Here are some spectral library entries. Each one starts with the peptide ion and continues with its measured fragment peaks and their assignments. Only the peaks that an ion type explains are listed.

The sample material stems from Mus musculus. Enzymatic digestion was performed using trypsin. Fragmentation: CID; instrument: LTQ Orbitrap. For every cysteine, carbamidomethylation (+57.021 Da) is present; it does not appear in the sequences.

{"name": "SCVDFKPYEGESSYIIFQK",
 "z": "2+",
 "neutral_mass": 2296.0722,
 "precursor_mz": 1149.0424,
 "masses": [422.239, 444.154, 462.164, 518.260, 535.322, 576.228, 581.237, 591.222, 609.232, 648.406, 719.315, 737.326, 780.880, 781.381, 811.469, 844.927, 845.428, 898.499, 909.956, 918.460, 918.961, 975.973, 976.474, 985.531, 997.443, 1114.574, 1126.482, 1171.594, 1300.637, 1312.546, 1463.702, 1542.741, 1543.742, 1560.751, 1561.753, 1649.671, 1650.671, 1688.843, 1689.848, 1762.753, 1763.757, 1835.912, 1836.913, 1858.828, 1875.836],
 "heights": [8, 2, 4, 1, 9, 2, 2, 4, 11, 3, 1, 2, 4, 6, 2, 3, 5, 2, 1, 22, 47, 2, 4, 7, 2, 1, 7, 10, 4, 3, 1, 2, 4, 65, 100, 2, 2, 4, 8, 5, 9, 2, 5, 1, 5],
 "ann": ["y3", "b4-H2O", "b4", "internal KPYE", "y4", "internal PYEGE", "a5", "b5-H2O", "b5", "y5", "b6-H2O", "b6", "y13^2", "y13^2+i", "y6", "y14^2", "y14^2+i", "y7", "y15-NH3^2", "y15^2", "y15^2+i", "y16^2", "y16^2+i", "y8", "b8", "y9", "b9", "y10", "y11", "b11", "y12", "y13-H2O", "y13-H2O+i", "y13", "y13+i", "b14", "b14+i", "y14", "y14+i", "b15", "b15+i", "y15", "y15+i", "b16-NH3", "b16"]}
Confidence in the match: 0.99

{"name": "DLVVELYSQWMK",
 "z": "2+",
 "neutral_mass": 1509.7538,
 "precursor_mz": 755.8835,
 "masses": [201.123, 278.153, 328.186, 427.254, 464.231, 538.283, 556.296, 575.262, 592.289, 641.826, 651.370, 661.311, 662.295, 669.379, 679.321, 746.879, 747.366, 804.450, 825.357, 832.442, 842.383, 901.462, 919.473, 955.466, 1029.520, 1047.530, 1066.498, 1067.475, 1084.508, 1183.576, 1215.591, 1233.609, 1282.642, 1346.642, 1364.649],
 "heights": [3, 10, 13, 15, 74, 6, 18, 5, 49, 10, 4, 5, 6, 68, 94, 5, 3, 3, 7, 69, 74, 6, 42, 32, 17, 36, 4, 3, 55, 52, 4, 47, 7, 9, 100],
 "ann": ["a2", "y2", "b3", "b4", "y3", "b5-H2O", "b5", "y4-NH3", "y4", "y10^2", "b6-H2O", "y5-H2O", "y5-NH3", "b6", "y5", "p-H2O^2", "p-NH3^2", "a7", "y6-NH3", "b7", "y6", "b8-H2O", "b8", "y7", "b9-H2O", "b9", "y8-H2O", "y8-NH3", "y8", "y9", "b10-H2O", "b10", "y10", "b11-H2O", "b11"]}
Confidence in the match: 0.99